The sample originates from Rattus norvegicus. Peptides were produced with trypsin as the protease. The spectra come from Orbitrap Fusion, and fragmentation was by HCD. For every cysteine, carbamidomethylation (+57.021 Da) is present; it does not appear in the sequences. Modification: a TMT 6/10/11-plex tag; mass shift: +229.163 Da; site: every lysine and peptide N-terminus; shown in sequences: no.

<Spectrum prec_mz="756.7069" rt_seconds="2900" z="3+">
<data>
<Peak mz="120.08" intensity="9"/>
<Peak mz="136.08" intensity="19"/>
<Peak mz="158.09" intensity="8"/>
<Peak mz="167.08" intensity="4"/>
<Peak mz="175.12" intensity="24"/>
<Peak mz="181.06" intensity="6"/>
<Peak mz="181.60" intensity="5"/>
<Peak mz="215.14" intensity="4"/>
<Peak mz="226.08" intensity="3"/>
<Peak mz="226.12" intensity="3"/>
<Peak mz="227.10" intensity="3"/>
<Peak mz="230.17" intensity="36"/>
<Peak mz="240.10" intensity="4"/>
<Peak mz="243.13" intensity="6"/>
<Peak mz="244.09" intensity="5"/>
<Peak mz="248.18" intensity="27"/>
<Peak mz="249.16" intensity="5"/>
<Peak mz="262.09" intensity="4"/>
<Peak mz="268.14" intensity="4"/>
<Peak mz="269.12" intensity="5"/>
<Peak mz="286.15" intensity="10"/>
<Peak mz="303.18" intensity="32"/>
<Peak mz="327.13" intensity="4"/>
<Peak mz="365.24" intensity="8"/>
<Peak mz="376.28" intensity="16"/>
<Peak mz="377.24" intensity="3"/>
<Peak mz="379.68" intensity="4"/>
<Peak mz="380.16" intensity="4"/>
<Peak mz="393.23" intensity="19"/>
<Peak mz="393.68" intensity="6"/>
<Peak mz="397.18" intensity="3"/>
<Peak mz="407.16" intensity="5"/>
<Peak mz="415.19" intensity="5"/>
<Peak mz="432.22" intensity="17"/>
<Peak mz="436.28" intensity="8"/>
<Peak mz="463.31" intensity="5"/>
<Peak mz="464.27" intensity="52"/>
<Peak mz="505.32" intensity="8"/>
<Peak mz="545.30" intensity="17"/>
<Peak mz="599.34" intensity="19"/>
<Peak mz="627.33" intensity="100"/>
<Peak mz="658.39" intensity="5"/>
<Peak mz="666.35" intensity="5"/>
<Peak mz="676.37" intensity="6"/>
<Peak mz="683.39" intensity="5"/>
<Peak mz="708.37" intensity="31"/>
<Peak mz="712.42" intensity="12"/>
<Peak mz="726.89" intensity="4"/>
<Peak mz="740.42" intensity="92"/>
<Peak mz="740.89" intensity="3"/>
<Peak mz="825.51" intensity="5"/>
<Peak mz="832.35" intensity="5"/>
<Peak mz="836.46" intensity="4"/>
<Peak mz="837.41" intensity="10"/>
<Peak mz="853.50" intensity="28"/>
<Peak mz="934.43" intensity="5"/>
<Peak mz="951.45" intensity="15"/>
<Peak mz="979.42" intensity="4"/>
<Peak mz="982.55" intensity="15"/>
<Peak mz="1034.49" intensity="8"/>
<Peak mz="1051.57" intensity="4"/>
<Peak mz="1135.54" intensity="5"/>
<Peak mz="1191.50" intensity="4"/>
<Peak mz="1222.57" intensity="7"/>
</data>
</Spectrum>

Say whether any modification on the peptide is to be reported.
Yes, the peptide bears oxidation on M9.

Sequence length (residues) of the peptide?
It contains 16 residues.

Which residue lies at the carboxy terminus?
R, that is, arginine.

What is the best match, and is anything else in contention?
YAYLLESTM[Oxidation]NEYIEQR
Certainty: almost certain

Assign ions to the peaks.
136.08 = imm(Y) | 158.09 = y1-NH3 | 175.12 = y1 | 215.14 = LE-CO internal | 226.08 = NE-H2O internal | 230.17 = whole tag | 243.13 = LE internal | 244.09 = NE internal | 262.09 = M[Oxidation]N internal | 286.15 = y2-NH3 | 303.18 = y2 | 365.24 = a1 | 393.23 = b1 | 407.16 = NEY internal | 415.19 = y3-NH3 | 432.22 = y3 | 436.28 = a2 | 464.27 = b2 | 545.30 = y4 | 599.34 = a3 | 627.33 = b3 | 708.37 = y5 | 712.42 = a4 | 740.42 = b4 | 825.51 = a5 | 837.41 = y6 | 853.50 = b5 | 934.43 = y7-NH3 | 951.45 = y7 | 982.55 = b6 | 1034.49 = y8-CH4SO | 1051.57 = b7-H2O | 1135.54 = y9-CH4SO | 1222.57 = y10-CH4SO